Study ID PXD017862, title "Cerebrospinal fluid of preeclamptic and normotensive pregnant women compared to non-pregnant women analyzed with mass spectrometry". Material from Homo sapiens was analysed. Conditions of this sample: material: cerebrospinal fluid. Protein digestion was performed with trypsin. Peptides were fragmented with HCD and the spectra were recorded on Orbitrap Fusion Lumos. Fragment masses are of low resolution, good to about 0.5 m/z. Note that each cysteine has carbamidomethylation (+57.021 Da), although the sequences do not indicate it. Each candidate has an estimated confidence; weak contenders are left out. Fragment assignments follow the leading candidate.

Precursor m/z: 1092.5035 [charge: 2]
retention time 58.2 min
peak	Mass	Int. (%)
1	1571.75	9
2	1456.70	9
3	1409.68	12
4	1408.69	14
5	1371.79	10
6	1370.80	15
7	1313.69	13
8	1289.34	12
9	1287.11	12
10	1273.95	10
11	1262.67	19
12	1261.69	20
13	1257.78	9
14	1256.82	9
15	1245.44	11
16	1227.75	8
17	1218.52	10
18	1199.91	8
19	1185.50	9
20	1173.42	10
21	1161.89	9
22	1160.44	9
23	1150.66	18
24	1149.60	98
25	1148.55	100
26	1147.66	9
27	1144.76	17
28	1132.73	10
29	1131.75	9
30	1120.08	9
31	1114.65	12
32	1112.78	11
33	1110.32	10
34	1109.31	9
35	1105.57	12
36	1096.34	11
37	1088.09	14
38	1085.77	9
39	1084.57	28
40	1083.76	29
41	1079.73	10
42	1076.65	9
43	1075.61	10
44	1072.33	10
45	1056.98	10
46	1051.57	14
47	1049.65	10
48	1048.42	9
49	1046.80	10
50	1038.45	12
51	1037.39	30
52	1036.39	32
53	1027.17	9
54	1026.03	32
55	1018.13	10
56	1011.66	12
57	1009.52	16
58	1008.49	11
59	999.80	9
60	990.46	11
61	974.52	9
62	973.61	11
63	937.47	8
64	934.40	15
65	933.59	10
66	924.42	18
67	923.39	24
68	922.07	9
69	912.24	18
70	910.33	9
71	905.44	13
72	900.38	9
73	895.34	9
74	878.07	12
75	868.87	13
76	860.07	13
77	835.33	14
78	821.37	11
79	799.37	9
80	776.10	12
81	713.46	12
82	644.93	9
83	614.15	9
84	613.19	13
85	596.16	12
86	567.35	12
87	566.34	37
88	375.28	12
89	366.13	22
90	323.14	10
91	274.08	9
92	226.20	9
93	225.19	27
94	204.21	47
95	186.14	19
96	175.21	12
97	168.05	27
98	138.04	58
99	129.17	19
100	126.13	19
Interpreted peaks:
175.21	y1
375.28	y3
1051.57	y9
1148.55	y10
1261.69	y11
1408.69	y12
1571.75	y13
225.19	b2
613.19	b6
923.39	b8
1036.39	b9
895.34	a8
1008.49	a9
1105.57	a10
905.44	b8-H2O or b16++
1083.76	prec-H2O++
1262.67	y11 M+1
1409.68	y12 M+1
ID: HSASDDYFIPSQ(+0.98)AFLEAER [0.85]; or none of these [0.15]
Mods: deamidation on Q12; Molecular formula: C97H138N24O34; Error: +5.4 ppm; Bond coverage: 8 of 18